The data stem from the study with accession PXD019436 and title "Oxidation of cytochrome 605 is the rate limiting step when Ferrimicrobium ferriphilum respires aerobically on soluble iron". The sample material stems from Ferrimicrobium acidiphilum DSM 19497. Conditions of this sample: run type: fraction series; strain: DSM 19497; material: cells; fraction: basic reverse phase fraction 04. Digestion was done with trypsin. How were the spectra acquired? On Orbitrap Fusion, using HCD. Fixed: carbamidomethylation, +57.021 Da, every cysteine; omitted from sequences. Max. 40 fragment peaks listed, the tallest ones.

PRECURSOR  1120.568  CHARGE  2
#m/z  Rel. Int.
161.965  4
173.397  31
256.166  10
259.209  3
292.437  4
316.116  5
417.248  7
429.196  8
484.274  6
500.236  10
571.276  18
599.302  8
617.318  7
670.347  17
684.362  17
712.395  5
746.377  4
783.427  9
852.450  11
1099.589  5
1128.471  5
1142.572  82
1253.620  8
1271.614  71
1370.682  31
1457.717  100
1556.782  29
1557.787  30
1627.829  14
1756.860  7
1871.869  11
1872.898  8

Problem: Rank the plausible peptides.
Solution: AIAIDEAVSVEPAEVQ[Deamidated]AEIER, probability 98%

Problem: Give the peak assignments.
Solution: y3 = 417.25, y5 = 617.32, y6 = 746.38, y10 = 1142.57, y11 = 1271.61, y12 = 1370.68, y13 = 1457.72, y14 = 1556.78, y15 = 1627.83, y16 = 1756.86, y17 = 1871.87, b3 = 256.17, b5 = 484.27, b7 = 684.36, b8 = 783.43, y11-H2O = 1253.62, b9-H2O = 852.45, DEA internal = 316.12, AIDE internal = 429.20, y14 13C = 1557.79

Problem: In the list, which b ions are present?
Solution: b3, b5, b7 and b8.

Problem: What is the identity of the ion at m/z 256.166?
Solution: Peak m/z 256.166 -> b3: the first 3 residues (AIA), charge 1+.

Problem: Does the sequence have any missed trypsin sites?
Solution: No.